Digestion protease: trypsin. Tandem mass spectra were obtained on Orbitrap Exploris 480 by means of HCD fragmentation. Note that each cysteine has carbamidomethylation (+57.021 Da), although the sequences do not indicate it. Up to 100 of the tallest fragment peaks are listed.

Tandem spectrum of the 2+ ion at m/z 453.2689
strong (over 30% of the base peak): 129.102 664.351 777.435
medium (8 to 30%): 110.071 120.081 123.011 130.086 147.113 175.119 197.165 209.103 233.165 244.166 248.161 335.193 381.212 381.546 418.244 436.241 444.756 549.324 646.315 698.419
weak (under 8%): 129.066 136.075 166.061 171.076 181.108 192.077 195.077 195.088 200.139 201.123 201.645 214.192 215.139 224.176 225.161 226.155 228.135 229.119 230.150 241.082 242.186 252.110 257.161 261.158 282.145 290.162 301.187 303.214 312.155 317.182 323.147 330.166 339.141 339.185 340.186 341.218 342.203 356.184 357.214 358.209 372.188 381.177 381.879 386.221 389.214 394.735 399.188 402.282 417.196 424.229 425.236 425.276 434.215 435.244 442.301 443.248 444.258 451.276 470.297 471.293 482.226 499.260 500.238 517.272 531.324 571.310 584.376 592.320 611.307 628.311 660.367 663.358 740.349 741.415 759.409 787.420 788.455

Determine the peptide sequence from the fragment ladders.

Precursor m/z 453.2689 at 2+ works out to 904.523 Da neutral mass.

y ions: C-terminus first, starting mass water plus a proton (19.018):
y1 147.113: +128.095 = K
y2 248.161: +101.048 = T
y3 335.193: +87.032 = S
y4 436.241: +101.048 = T
y5 549.324: +113.083 = L/I
y6 664.351: +115.027 = D
y7 777.435: +113.084 = L/I
Last y -> MH+ (whole peptide): 128.10 = K

Stepping through the b ions from the N-terminus, beginning from a proton (1.007):
b2 242.186: +241.179 = a gap (could be K + L/I, in either order)
b3 357.214: +115.028 = D
b4 470.297: +113.083 = L/I

Calculated mass 904.523 Da; matched peptide KIDITSTK. The masses do not tell L from I, so that choice is not read from the ladders.

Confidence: 99%
Annotated peaks:
  147.113 y1
  248.161 y2
  335.193 y3
  436.241 y4
  549.324 y5
  664.351 y6
  777.435 y7
  242.186 b2
  357.214 b3
  470.297 b4
  129.102 y1-H2O
  130.086 y1-NH3
  230.150 y2-H2O
  317.182 y3-H2O
  224.176 b2-H2O
  225.161 b2-NH3
  340.186 b3-NH3
  741.415 b7-H2O
  214.192 a2
  442.301 a4
  444.756 precursor-NH3(2+)
  312.155 int. DIT-H2O
  330.166 int. DIT
  342.203 int. IDI
  417.196 int. DITS
  443.248 int. IDIT